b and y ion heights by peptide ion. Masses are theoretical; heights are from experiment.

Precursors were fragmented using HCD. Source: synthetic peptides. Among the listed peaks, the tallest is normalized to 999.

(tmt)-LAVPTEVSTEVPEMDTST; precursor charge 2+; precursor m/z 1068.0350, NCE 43
```text
1256.694: 50 [b10]
1127.651: 20 [b9]
1026.603: 30 [b8]
939.571: 80 [b7]
840.503: 350 [b6]
780.308: 20 [y7]
711.460: 90 [b5]
513.360: 989 [b3]
414.291: 999 [b2]
343.254: 320 [b1]
207.098: 30 [y2]
104.052: 30 [imm M]
```

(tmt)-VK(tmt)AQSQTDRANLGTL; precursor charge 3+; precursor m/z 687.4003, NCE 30
```text
1303.660: 51 [y12]
1175.601: 179 [y11]
1088.569: 102 [y10]
965.050: 77 [b14²⁺]
960.511: 179 [y9]
914.526: 307 [b13²⁺]
886.015: 154 [b12²⁺]
866.481: 179 [y14²⁺]
859.463: 77 [y8]
829.473: 179 [b11²⁺]
744.436: 538 [y7]
736.933: 51 [b9²⁺]
658.882: 999 [b8²⁺]
601.369: 154 [b7²⁺]
550.845: 359 [b6²⁺]
486.816: 282 [b5²⁺]
443.300: 922 [b4²⁺]
403.255: 51 [y4]
379.270: 333 [b3²⁺]
343.752: 359 [b2²⁺]
329.239: 282 [b1]
290.171: 102 [y3]
233.150: 487 [y2]
132.102: 333 [y1]
```

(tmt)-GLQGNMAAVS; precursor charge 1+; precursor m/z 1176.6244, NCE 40
```text
972.513: 50 [b8]
901.476: 210 [b7]
830.439: 390 [b6]
699.399: 999 [b5]
585.356: 310 [b4]
528.334: 509 [b3]
400.276: 629 [b2]
287.192: 909 [b1]
```

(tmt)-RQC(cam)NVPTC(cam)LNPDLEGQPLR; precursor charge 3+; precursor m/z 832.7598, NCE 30
```text
1609.800: 82 [y14]
1472.730: 115 [b10]
1358.687: 49 [b9]
1251.669: 98 [y11]
1161.580: 82 [b18²⁺]
1085.572: 49 [b7]
1056.512: 131 [b16²⁺]
1024.542: 982 [y9]
963.972: 98 [b14²⁺]
927.489: 147 [y8]
899.451: 49 [b13²⁺]
887.472: 246 [b5]
842.908: 295 [b12²⁺]
812.462: 459 [y7]
805.404: 180 [y14²⁺]
785.395: 65 [b11²⁺]
736.869: 999 [b10²⁺]
699.378: 131 [y6]
679.847: 377 [b9²⁺]
623.305: 410 [b8²⁺]
570.336: 229 [y5]
543.290: 98 [b7²⁺]
512.775: 180 [y9²⁺]
492.766: 82 [b6²⁺]
444.240: 213 [b5²⁺]
394.705: 115 [b4²⁺]
385.256: 147 [y3]
175.119: 180 [y1]
```

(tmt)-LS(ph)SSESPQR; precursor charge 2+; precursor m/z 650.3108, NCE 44
```text
813.359: 20 [b5]
790.369: 120 [y7]
703.337: 70 [y6]
616.305: 50 [y5]
510.253: 20 [b2]
487.262: 659 [y4]
400.230: 310 [y3]
343.254: 390 [b1]
303.178: 40 [y2]
244.135: 50 [y4²⁺]
175.119: 999 [y1]
```

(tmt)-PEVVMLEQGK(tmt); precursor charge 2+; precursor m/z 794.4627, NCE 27
```text
1212.650: 69 [b9]
1155.628: 120 [b8]
1132.660: 131 [y8]
1033.591: 297 [y7]
1027.570: 212 [b7]
934.523: 301 [y6]
898.527: 189 [b6]
803.482: 274 [y5]
785.443: 999 [b5]
690.398: 231 [y4]
654.402: 374 [b4]
561.356: 340 [y3]
555.334: 386 [b3]
456.266: 336 [b2]
433.297: 336 [y2]
376.276: 305 [y1]
```

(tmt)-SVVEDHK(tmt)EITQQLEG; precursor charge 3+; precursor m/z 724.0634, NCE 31
```text
983.554: 54 [b13²⁺]
927.494: 405 [y14²⁺]
927.012: 459 [b12²⁺]
896.468: 27 [b6]
862.983: 594 [b11²⁺]
798.953: 351 [b10²⁺]
759.409: 297 [b5]
748.430: 729 [b9²⁺]
691.888: 999 [b8²⁺]
644.382: 189 [b4]
627.366: 405 [b7²⁺]
574.283: 27 [y5]
515.339: 81 [b3]
448.737: 81 [b6²⁺]
446.225: 54 [y4]
416.271: 81 [b2]
318.166: 54 [y3]
317.202: 27 [b1]
205.082: 54 [y2]
```